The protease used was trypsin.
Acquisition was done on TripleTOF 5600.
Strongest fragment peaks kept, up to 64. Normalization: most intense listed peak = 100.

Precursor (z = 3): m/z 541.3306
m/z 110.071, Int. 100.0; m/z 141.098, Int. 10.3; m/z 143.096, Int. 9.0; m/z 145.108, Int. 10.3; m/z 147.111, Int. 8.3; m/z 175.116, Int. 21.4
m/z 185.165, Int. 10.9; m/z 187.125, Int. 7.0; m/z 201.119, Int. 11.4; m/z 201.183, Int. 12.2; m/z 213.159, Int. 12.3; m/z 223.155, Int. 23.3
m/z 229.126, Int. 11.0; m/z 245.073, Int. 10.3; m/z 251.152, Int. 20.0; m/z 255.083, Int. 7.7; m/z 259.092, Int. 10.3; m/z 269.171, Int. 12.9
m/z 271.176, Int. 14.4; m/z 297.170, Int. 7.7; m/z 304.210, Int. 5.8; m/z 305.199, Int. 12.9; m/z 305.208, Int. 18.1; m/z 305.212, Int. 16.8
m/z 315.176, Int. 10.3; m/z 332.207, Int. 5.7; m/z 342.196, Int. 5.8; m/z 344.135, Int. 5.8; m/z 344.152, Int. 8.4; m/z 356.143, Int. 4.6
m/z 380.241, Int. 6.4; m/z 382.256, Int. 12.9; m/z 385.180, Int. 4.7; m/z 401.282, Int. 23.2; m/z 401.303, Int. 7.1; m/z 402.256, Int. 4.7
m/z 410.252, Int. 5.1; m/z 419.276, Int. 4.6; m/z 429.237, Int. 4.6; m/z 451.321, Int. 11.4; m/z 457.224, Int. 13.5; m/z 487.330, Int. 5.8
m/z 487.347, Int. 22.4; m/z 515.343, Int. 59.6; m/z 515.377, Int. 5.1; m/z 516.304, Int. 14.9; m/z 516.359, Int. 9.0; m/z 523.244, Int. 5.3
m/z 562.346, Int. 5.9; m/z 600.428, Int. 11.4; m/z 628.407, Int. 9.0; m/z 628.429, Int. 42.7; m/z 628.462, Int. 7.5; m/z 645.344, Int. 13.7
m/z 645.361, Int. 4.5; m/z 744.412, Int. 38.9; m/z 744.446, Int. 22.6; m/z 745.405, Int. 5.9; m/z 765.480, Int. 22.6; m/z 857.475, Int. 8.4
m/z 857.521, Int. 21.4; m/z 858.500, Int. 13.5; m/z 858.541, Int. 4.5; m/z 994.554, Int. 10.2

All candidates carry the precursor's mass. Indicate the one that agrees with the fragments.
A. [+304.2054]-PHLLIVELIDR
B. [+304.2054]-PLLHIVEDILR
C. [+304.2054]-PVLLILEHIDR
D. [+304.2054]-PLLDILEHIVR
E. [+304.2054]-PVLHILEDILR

[+304.2054]-PLLHIVEDILR, option B.

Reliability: very strong, 99%
Peaks accounted for: Imm-H 110.071 | y1 175.116 | internal IV 213.159 | internal ED 245.073 | y2-NH3 271.176 | whole tag 305.208 | internal IVE 342.196 | y3 401.282 | b1 402.256 | internal IVED 457.224 | a2 487.347 | b2 515.343 | y4 516.304 | a3 600.428 | b3 628.429 | y5 645.361 | y6 744.412 | b4 765.480 | y8 994.554